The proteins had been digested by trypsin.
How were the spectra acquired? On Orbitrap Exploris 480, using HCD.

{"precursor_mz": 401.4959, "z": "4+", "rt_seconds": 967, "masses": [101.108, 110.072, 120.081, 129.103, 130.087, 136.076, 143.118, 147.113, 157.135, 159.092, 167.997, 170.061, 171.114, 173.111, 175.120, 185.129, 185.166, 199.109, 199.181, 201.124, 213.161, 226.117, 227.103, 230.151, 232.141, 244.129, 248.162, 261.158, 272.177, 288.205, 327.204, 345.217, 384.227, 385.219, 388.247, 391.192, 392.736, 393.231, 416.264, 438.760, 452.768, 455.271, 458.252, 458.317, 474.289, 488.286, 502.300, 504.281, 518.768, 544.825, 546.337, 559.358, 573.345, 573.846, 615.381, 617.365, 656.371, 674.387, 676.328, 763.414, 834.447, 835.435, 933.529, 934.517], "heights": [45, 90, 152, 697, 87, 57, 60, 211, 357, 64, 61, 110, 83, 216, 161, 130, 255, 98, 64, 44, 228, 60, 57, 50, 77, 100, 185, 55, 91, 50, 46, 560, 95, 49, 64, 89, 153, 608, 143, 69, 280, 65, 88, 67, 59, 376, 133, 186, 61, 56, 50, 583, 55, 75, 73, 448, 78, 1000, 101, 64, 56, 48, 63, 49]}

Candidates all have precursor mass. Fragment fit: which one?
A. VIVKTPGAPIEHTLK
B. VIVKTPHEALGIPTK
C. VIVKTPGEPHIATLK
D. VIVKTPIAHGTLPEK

It is B, VIVKTPHEALGIPTK.

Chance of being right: 99%
Interpreted peaks: 129.10 [y1-18] | 345.22 [y3] | 488.29 [b9^2] | 452.77 [b8^2] | 185.17 [a2] | 213.16 [b2] | 173.11 [y3^2] | 147.11 [y1] | 248.16 [y2] | 110.07 [immonium H] | 130.09 [y1-17] | 573.85 [b11^2 isotope] | 388.25 [b7^2] | 544.83 [b10^2] | 573.35 [b11^2] | 230.15 [y2-18] | 327.20 [y3-18] | 101.11 [immonium K]